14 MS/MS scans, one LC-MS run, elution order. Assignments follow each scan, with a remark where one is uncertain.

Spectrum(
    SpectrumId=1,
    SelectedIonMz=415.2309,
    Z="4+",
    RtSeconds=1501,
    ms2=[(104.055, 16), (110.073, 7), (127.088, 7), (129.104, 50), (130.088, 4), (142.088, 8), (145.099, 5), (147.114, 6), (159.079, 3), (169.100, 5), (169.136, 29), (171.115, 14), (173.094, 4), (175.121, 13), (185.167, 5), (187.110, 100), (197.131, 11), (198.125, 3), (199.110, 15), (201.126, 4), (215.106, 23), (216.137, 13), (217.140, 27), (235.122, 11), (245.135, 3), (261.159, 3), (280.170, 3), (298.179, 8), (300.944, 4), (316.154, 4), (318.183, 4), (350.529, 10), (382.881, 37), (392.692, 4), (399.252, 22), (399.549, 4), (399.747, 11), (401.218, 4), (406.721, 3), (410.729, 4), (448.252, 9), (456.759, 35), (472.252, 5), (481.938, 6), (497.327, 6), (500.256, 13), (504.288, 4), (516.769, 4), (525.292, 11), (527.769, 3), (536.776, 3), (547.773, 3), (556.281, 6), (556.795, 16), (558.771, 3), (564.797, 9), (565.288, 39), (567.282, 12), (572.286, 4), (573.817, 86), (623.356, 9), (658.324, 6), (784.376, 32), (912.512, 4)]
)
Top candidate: DVTPVPHN(+0.98)GSRPPKR, probability 0.98
Intensity explained: 55% | Backbone bonds with an ion: 8 of 14 | Organism: Leuconostoc gelidum
Annotated peaks: 110.073 = imm H | 169.136 = int. PV-CO | 171.115 = int. TP-CO | 175.121 = y1+ | 187.110 = a2+ | 197.131 = int. PV | 199.110 = int. TP | 201.126 = int. VT | 215.106 = b2+ | 235.122 = int. PH | 280.170 = int. VTP-H2O | 298.179 = int. VTP | 316.154 = b3+ | 350.529 = y9+++ | 382.881 = y10+++ | 410.729 = parent-H2O++++ | 448.252 = y12+++ | 456.759 = y8++ | 481.938 = y13+++ | 497.327 = y4+ | 525.292 = y9++ | 572.286 = b11-H2O++ | 573.817 = y10++ | 623.356 = y11++ | 912.512 = y8+

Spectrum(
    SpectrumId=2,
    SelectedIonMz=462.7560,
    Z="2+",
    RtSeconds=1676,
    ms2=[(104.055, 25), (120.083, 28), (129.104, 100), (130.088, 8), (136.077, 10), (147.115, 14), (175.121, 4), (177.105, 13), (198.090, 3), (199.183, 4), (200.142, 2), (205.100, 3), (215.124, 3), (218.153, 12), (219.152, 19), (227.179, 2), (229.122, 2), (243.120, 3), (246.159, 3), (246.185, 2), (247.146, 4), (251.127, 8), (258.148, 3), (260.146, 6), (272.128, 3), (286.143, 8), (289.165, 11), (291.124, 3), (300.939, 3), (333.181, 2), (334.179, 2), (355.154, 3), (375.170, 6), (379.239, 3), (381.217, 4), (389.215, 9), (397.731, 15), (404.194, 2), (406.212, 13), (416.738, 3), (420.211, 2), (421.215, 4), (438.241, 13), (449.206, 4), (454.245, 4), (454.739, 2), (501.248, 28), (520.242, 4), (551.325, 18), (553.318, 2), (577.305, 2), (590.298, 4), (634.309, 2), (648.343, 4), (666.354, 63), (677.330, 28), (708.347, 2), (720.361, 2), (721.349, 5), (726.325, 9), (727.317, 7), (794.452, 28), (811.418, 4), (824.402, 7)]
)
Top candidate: IIT(-18.01)NPDGGR, probability 0.40; alternatively other, probability 0.60
Annotated peaks: 175.121 = y1+ | 199.183 = a2+ | 227.179 = b2+ | 251.127 = y5++ | 289.165 = y3+ | 404.194 = y4+ | 406.212 = y8++ | 454.245 = parent-NH3++ | 501.248 = y5+ | 811.418 = y8+

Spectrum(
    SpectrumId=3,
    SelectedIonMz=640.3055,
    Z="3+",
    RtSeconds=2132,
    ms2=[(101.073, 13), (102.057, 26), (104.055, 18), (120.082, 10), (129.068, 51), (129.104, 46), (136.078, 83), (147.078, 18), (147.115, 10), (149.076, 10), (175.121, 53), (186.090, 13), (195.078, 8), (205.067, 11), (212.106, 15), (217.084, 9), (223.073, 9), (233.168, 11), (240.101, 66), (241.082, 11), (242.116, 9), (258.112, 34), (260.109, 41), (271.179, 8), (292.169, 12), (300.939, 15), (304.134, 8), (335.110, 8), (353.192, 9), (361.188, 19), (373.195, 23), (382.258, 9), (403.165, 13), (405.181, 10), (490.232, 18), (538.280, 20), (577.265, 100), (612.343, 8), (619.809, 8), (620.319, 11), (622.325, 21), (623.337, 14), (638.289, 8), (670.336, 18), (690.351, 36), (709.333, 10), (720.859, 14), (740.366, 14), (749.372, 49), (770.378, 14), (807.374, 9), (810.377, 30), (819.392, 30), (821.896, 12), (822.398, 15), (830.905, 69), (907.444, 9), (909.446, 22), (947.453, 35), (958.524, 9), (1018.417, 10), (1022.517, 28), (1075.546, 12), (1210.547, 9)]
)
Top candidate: EQYGTTYKQEISEADR selected as M+1, probability 0.99
Intensity explained: 58% | Backbone bonds with an ion: 13 of 15
Annotated peaks: 101.073 = imm Q | 102.057 = a1+ | 136.078 = imm Y | 175.121 = y1+ | 217.084 = int. SE | 240.101 = b2-H2O+ | 241.082 = b2-NH3+ | 258.112 = b2+ | 292.169 = int. YK | 361.188 = y3+ | 403.165 = b3-H2O+ | 490.232 = y4+ | 538.280 = y9++ | 577.265 = y5+ | 619.809 = y10++ | 670.336 = y11++ | 690.351 = y6+ | 720.859 = y12++ | 740.366 = y13-H2O++ | 749.372 = y13++ | 819.392 = y7+ | 821.896 = y14-H2O++ | 822.398 = y14-NH3++ | 830.905 = y14++ | 947.453 = y8+ | 1075.546 = y9+ | 1210.547 = b10-H2O+

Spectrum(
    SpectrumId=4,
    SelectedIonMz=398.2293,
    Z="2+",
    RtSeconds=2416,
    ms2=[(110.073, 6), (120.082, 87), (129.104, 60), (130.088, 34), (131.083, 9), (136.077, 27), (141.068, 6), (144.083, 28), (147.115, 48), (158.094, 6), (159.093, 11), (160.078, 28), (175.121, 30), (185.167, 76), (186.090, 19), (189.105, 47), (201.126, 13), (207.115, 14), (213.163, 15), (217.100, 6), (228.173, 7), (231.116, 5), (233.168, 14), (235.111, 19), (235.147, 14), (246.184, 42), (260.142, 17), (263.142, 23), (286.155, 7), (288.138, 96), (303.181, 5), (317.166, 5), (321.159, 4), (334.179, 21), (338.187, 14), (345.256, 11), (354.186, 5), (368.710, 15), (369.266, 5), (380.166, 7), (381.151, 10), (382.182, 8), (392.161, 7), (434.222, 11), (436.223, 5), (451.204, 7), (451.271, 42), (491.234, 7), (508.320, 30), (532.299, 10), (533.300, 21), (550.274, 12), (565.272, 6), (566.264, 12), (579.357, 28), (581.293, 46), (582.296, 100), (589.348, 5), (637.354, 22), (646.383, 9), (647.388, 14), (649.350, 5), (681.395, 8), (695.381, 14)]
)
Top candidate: S(-18.01)FAYVVK, probability 0.85; alternatively other, probability 0.15
Intensity explained: 44% | Backbone bonds with an ion: 5 of 6
Annotated peaks: 120.082 = imm F | 129.104 = y1-H2O+ | 130.088 = y1-NH3+ | 136.077 = imm Y | 147.115 = y1+ | 189.105 = a2+ | 217.100 = b2+ | 228.173 = y2-H2O+ | 246.184 = y2+ | 260.142 = a3+ | 288.138 = b3+ | 334.179 = int. AYV | 345.256 = y3+ | 382.182 = int. FAY | 451.204 = b4+ | 508.320 = y4+ | 550.274 = b5+ | 579.357 = y5+ | 649.350 = b6+

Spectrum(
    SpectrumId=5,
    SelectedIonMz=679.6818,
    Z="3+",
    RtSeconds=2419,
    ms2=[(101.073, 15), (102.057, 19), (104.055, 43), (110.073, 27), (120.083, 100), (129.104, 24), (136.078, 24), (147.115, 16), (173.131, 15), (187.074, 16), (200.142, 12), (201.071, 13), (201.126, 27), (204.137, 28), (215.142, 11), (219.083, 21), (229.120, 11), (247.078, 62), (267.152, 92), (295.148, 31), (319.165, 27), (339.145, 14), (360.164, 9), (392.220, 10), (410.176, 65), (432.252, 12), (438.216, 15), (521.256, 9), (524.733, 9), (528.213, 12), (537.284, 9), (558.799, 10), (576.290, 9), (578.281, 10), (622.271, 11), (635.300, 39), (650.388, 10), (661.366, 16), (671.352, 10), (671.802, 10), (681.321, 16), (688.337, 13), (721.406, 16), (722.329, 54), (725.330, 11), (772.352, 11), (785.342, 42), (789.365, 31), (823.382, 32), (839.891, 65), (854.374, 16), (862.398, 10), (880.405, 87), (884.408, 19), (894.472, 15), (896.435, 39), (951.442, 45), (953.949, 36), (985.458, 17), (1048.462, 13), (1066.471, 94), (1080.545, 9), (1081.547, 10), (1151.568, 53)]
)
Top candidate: NLHATLAQTTTVYDDSGTK selected as M+1, probability 0.90
Intensity explained: 17% | Backbone bonds with an ion: 8 of 18 | Organism: Leuconostoc gelidum
Annotated peaks: 101.073 = imm Q | 110.073 = imm H | 129.104 = y1-H2O+ | 136.078 = imm Y | 147.115 = y1+ | 200.142 = a2+ | 392.220 = y4+ | 537.284 = b5+ | 622.271 = y6+ | 721.406 = b7+ | 785.342 = y7+ | 884.408 = y8+ | 896.435 = y17-NH3++ | 985.458 = y9+

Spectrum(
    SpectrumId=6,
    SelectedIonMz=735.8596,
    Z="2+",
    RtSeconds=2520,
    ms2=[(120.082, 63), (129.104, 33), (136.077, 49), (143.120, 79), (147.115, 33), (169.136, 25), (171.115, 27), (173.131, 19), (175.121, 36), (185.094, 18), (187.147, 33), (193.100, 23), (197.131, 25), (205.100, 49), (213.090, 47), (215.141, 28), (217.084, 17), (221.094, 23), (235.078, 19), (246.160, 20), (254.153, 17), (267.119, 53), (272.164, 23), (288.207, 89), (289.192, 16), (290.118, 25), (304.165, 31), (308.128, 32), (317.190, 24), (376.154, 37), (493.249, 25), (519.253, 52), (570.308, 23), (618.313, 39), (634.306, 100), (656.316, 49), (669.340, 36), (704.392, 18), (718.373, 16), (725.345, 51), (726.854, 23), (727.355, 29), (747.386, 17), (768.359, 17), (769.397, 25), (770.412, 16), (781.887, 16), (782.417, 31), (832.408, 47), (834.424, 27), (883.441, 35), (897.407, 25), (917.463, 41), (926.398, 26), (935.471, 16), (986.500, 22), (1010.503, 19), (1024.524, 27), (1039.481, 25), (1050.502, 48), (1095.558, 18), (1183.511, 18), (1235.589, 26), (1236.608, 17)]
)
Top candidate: (+26.02)-ADYANQLHEDLR, probability 0.70; alternatively other, probability 0.30
Annotated peaks: 136.077 = imm Y | 175.121 = y1+ | 185.094 = a2+ | 213.090 = b2+ | 288.207 = y2+ | 376.154 = b3+ | 669.340 = y5+ | 726.854 = parent-H2O++ | 727.355 = parent-NH3++ | 782.417 = y6+ | 1024.524 = y8+ | 1095.558 = y9+ | 1183.511 = b10+

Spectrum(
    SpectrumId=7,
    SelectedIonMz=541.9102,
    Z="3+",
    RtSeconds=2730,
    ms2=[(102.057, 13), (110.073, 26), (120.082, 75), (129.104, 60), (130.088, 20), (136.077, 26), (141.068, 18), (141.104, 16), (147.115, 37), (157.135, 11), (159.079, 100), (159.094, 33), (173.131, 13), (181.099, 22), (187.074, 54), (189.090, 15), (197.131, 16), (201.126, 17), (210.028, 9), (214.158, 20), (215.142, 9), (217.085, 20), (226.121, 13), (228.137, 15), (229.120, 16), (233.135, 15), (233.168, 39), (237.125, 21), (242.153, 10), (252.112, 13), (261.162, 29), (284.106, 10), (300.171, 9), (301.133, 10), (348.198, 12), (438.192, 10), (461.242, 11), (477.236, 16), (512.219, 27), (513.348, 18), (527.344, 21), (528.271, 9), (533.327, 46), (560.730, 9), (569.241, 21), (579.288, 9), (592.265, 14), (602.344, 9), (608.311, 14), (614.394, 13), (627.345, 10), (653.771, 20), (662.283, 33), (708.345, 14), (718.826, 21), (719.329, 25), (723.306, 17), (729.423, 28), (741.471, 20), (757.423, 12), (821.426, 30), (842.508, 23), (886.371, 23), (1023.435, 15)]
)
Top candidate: DALWNHYMDESNK selected as M+1, probability 0.99
Intensity explained: 47% | Backbone bonds with an ion: 10 of 12 | Organism: Leuconostoc gelidum
Annotated peaks: 102.057 = imm E | 110.073 = imm H | 129.104 = y1-H2O+ | 130.088 = y1-NH3+ | 136.077 = imm Y | 147.115 = y1+ | 159.079 = a2+ | 159.094 = imm W | 187.074 = b2+ | 261.162 = y2+ | 438.192 = int. WNH | 477.236 = y4+ | 512.219 = y8++ | 560.730 = y9-NH3++ | 569.241 = y9++ | 592.265 = y5+ | 653.771 = y10-NH3++ | 662.283 = y10++ | 718.826 = y11++ | 719.329 = b6-H2O+ | 723.306 = y6+ | 886.371 = y7+ | 1023.435 = y8+

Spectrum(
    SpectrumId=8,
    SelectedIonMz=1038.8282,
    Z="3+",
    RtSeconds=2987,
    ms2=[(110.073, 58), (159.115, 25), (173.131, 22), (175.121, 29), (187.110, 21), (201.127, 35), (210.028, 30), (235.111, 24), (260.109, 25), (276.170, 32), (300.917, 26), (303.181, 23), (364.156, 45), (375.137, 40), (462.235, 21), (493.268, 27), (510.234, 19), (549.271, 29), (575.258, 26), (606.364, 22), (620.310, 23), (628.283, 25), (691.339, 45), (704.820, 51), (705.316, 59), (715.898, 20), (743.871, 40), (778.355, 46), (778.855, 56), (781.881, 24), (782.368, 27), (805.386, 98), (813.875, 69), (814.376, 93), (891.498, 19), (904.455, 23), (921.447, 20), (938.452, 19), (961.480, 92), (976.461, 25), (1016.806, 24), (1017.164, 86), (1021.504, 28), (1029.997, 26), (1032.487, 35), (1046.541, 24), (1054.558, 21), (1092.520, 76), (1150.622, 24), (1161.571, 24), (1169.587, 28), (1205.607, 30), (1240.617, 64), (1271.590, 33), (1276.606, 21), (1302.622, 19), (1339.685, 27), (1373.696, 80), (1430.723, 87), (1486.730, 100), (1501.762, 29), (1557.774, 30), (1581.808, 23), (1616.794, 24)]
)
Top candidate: SVADHM(+15.99)LSIDADHFAPLDDQNLTTGEQR selected as M+2, probability 0.90
Intensity explained: 40% | Backbone bonds with an ion: 12 of 27
Annotated peaks: 110.073 = imm H | 159.115 = a2+ | 175.121 = y1+ | 187.110 = b2+ | 303.181 = y2+ | 510.234 = b5+ | 691.339 = y6+ | 704.820 = b13++ | 705.316 = b13++ 13C | 743.871 = y13++ | 778.355 = b14++ | 778.855 = b14++ 13C | 813.875 = b15++ | 814.376 = b15++ 13C | 921.447 = y16++ | 976.461 = b18++ | 1021.504 = b10-CH4SO+ | 1032.487 = parent-NH3+++ | 1046.541 = y9+ | 1161.571 = y10+ | 1271.590 = b12+ | 1276.606 = y11+ | 1486.730 = y13+ | 1557.774 = y14+

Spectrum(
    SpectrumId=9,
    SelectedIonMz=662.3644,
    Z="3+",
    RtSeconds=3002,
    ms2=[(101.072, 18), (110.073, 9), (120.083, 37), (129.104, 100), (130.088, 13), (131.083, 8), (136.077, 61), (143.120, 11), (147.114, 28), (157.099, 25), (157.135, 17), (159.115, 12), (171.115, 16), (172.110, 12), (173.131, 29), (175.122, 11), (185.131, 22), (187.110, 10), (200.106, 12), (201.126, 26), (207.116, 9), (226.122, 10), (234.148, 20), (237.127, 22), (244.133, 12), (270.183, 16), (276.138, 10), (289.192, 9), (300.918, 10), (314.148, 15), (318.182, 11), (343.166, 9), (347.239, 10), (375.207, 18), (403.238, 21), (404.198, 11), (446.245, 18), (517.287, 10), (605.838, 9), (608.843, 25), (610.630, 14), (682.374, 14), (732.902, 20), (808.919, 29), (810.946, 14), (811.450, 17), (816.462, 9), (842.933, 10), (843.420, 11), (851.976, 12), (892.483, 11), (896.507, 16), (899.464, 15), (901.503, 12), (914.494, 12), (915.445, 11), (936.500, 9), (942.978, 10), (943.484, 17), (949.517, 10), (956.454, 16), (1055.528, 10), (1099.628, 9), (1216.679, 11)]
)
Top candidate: LSYGVTFPMHHLIAVNGK selected as M+1, probability 0.90
Intensity explained: 41% | Backbone bonds with an ion: 7 of 17
Annotated peaks: 110.073 = imm H | 120.083 = imm F | 129.104 = y1-H2O+ | 130.088 = y1-NH3+ | 136.077 = imm Y | 147.114 = y1+ | 173.131 = a2+ | 187.110 = y2-NH3+ | 201.126 = b2+ | 318.182 = y3+ | 608.843 = y11++ | 682.374 = y12++ | 732.902 = y13++ | 810.946 = y15++ | 811.450 = y15++ 13C | 892.483 = y16++ | 1216.679 = y11+

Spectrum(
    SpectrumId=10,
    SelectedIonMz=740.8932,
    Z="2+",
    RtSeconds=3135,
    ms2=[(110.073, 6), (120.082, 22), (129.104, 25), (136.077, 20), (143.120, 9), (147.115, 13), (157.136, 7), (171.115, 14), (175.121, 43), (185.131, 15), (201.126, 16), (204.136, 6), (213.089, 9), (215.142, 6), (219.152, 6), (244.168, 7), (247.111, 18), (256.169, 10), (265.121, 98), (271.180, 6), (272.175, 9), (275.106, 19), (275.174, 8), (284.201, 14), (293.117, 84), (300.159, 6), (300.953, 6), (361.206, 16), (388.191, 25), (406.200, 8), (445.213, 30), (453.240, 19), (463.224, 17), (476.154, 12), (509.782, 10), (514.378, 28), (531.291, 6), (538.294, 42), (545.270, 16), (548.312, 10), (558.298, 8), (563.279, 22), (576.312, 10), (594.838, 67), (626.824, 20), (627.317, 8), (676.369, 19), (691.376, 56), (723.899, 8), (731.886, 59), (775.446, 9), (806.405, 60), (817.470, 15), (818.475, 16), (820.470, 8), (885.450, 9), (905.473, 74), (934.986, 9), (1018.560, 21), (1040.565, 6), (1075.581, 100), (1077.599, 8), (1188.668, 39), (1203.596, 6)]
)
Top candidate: EYLGLVDKW(+15.99)WR, probability 0.70; alternatively EYLGLVDKWW(+15.99)R, probability 0.05; alternatively other, probability 0.25
Too few site-determining ions to place the modification firmly.
Annotated peaks, taking the likeliest candidate: 136.077 = imm Y | 143.120 = int. LG-CO | 171.115 = int. LG | 175.121 = y1+ | 265.121 = a2+ | 275.106 = b2-H2O+ | 284.201 = int. LGL | 293.117 = b2+ | 361.206 = y2+ | 388.191 = b3-H2O+ | 406.200 = b3+ | 445.213 = b4-H2O+ | 453.240 = y6++ | 463.224 = b4+ | 509.782 = y7++ | 538.294 = y8++ | 545.270 = y3-H2O+ | 548.312 = a5+ | 558.298 = b5-H2O+ | 563.279 = y3+ | 576.312 = b5+ | 594.838 = y9++ | 676.369 = y10++ | 691.376 = y4+ | 731.886 = parent-H2O++ | 806.405 = y5+ | 905.473 = y6+ | 1018.560 = y7+ | 1075.581 = y8+ | 1188.668 = y9+

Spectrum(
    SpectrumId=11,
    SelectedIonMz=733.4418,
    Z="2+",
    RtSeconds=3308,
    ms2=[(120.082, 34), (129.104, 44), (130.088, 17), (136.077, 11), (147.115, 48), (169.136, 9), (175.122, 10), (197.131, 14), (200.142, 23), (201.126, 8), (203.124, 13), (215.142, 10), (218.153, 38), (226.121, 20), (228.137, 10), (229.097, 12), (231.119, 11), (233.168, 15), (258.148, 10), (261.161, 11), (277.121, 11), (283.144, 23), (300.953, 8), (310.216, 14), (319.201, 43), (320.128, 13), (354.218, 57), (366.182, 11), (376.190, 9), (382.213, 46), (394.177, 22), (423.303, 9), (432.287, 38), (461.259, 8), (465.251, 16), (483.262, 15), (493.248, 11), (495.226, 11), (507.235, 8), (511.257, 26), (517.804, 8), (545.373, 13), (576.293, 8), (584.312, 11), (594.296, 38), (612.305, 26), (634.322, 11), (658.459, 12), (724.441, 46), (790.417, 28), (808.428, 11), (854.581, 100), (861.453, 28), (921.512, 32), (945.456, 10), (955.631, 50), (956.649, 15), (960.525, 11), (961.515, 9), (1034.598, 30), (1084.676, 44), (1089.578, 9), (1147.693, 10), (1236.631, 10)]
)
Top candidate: KN(-17.03)GVETPVLILTAK, probability 0.70; alternatively other, probability 0.30
Annotated peaks: 129.104 = y1-H2O+ | 130.088 = y1-NH3+ | 147.115 = y1+ | 169.136 = int. PV-CO | 197.131 = int. PV | 200.142 = y2-H2O+ | 201.126 = y2-NH3+ | 215.142 = int. LT | 218.153 = y2+ | 226.121 = b2+ | 283.144 = b3+ | 310.216 = int. PVL | 319.201 = y3+ | 354.218 = a4+ | 382.213 = b4+ | 423.303 = int. PVLI | 432.287 = y4+ | 461.259 = b9++ | 483.262 = a5+ | 493.248 = b5-H2O+ | 511.257 = b5+ | 517.804 = b10++ | 545.373 = y5+ | 584.312 = a6+ | 594.296 = b6-H2O+ | 612.305 = b6+ | 658.459 = y6+ | 724.441 = parent-H2O++ | 790.417 = b8-H2O+ | 808.428 = b8+ | 854.581 = y8+ | 921.512 = b9+ | 955.631 = y9+ | 1034.598 = b10+ | 1084.676 = y10+ | 1147.693 = b11+

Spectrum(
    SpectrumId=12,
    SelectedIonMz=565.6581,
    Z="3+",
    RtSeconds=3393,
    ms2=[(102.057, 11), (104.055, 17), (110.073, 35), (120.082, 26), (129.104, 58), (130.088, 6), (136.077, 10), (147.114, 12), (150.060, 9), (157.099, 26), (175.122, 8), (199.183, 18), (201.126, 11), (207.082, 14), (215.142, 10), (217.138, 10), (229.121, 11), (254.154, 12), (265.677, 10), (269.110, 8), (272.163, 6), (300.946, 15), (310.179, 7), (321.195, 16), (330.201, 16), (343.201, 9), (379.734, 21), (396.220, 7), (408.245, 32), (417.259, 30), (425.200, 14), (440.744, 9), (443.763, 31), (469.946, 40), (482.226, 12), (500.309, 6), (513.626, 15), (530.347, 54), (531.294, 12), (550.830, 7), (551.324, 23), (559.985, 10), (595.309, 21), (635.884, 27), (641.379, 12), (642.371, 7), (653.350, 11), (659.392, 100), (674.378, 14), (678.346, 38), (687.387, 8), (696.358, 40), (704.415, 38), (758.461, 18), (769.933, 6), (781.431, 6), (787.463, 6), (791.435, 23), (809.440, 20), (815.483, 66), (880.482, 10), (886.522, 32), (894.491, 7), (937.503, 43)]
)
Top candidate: (+43.01)-LMHGLTLAGVELNRK, probability 0.90
Intensity explained: 84% | Backbone bonds with an ion: 13 of 14 | Organism: Leuconostoc gelidum
Annotated peaks: 102.057 = imm E | 104.055 = imm M | 110.073 = imm H | 129.104 = a1+ | 130.088 = y1-NH3+ | 147.114 = y1+ | 157.099 = b1+ | 201.126 = int. VE-CO | 215.142 = int. LT | 229.121 = int. VE | 254.154 = int. GLT-H2O | 265.677 = y4++ | 269.110 = int. MH | 272.163 = int. GLT | 321.195 = y5-H2O++ | 330.201 = y5++ | 343.201 = int. TLAG | 379.734 = y6++ | 396.220 = b7-H2O++ | 408.245 = y7++ | 417.259 = y3+ | 425.200 = b3+ | 440.744 = b8++ | 443.763 = y8++ | 469.946 = y13+++ | 482.226 = b4+ | 500.309 = y9++ | 513.626 = y14+++ | 530.347 = y4+ | 550.830 = y10++ | 559.985 = parent-NH3+++ | 595.309 = b5+ | 635.884 = y12++ | 641.379 = y5-H2O+ | 642.371 = y5-NH3+ | 659.392 = y5+ | 678.346 = b6-H2O+ | 696.358 = b6+ | 704.415 = y13++ | 758.461 = y6+ | 769.933 = y14++ | 791.435 = b7-H2O+ | 809.440 = b7+ | 815.483 = y7+ | 880.482 = b8+ | 886.522 = y8+ | 937.503 = b9+

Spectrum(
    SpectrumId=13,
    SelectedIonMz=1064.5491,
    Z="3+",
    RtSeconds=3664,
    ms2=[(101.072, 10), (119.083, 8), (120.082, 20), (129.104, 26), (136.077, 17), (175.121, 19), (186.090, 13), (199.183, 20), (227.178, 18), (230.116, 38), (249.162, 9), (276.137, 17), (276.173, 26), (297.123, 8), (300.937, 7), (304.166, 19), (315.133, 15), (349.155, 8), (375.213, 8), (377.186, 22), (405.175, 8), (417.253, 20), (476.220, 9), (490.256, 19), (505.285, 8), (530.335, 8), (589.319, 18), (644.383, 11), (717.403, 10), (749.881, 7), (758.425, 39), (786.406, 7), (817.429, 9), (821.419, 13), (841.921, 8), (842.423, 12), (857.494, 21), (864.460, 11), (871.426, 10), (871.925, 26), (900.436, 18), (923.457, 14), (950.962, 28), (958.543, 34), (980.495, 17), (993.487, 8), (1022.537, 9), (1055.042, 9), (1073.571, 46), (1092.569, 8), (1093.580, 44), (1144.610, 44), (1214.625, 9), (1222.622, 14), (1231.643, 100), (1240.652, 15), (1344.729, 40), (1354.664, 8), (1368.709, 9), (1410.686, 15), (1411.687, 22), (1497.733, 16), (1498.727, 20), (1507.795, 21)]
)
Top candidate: TQFKPSQYIFQEGQYLSADTVNNLLER selected as M+2, probability 0.99
Intensity explained: 69% | Backbone bonds with an ion: 21 of 26 | Organism: Leuconostoc gelidum
Annotated peaks: 101.072 = imm Q | 120.082 = imm F | 136.077 = imm Y | 175.121 = y1+ | 186.090 = int. GQ | 199.183 = int. LL-CO | 227.178 = int. LL | 230.116 = b2+ | 276.137 = int. QF | 276.173 = int. FK | 297.123 = int. QEG-H2O | 304.166 = y2+ | 315.133 = int. QEG | 349.155 = int. GQY | 377.186 = b3+ | 417.253 = y3+ | 476.220 = int. PSQY | 505.285 = b4+ | 530.335 = y4+ | 644.383 = y5+ | 758.425 = y6+ | 817.429 = b7+ | 841.921 = b14++ | 842.423 = b14++ 13C | 857.494 = y7+ | 923.457 = b15++ | 958.543 = y8+ | 980.495 = b8+ | 1073.571 = y9+ | 1093.580 = b9+ | 1144.610 = y10+ | 1214.625 = y11-NH3+ | 1231.643 = y11+ | 1240.652 = b10+ | 1344.729 = y12+ | 1368.709 = b11+ | 1507.795 = y13+

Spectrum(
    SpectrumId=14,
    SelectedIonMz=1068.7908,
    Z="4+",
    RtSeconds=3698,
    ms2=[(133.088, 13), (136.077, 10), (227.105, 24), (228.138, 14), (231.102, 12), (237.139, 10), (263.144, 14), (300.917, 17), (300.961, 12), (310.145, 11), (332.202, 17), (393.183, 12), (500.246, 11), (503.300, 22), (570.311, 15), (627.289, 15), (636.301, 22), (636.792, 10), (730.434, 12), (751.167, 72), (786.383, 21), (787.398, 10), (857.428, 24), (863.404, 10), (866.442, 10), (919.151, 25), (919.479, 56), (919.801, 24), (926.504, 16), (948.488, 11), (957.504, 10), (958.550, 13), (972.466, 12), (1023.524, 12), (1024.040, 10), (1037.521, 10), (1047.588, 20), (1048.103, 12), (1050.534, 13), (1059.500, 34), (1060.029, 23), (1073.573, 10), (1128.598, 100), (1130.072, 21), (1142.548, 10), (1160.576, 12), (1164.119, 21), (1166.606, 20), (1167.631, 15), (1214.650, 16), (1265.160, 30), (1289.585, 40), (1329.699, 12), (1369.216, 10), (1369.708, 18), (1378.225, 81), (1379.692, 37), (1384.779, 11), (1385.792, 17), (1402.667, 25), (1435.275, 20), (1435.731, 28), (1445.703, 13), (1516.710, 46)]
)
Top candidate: HVLGYTDAN(+0.98)STELNPETTAPIIDLMKDQEDVENLGGTLR selected as M+1, probability 0.90
Intensity explained: 55% | Backbone bonds with an ion: 21 of 38 | Organism: Leuconostoc gelidum
Annotated peaks: 136.077 = imm Y | 228.138 = int. LGG | 237.139 = b2+ | 500.246 = int. PETTA | 503.300 = y5+ | 570.311 = b5+ | 730.434 = y7+ | 786.383 = b7+ | 787.398 = y14++ | 857.428 = b8+ | 863.404 = b16-NH3++ | 919.151 = y25+++ | 919.479 = y25+++ 13C | 958.550 = y9+ | 972.466 = b9+ | 1023.524 = y18++ | 1059.500 = b10+ | 1073.573 = y10+ | 1128.598 = y20++ | 1164.119 = y21++ | 1214.650 = y22++ | 1265.160 = y23++ | 1289.585 = b12+ | 1329.699 = y24++ | 1369.216 = y25-H2O++ | 1369.708 = y25-NH3++ | 1378.225 = y25++ | 1402.667 = b13+ | 1445.703 = y13+ | 1516.710 = b14+

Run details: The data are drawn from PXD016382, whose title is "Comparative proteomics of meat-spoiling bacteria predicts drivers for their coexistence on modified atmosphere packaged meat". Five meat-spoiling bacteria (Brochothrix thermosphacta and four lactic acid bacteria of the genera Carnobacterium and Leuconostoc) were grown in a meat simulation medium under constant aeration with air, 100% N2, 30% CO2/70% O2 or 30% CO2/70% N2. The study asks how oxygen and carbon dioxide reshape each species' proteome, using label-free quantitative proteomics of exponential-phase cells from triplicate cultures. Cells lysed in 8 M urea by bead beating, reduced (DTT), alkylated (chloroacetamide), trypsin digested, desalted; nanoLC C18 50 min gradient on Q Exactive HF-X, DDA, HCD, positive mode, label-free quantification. Enzyme used for proteolysis: trypsin. Spectra were recorded on Q Exactive HF-X using HCD fragmentation.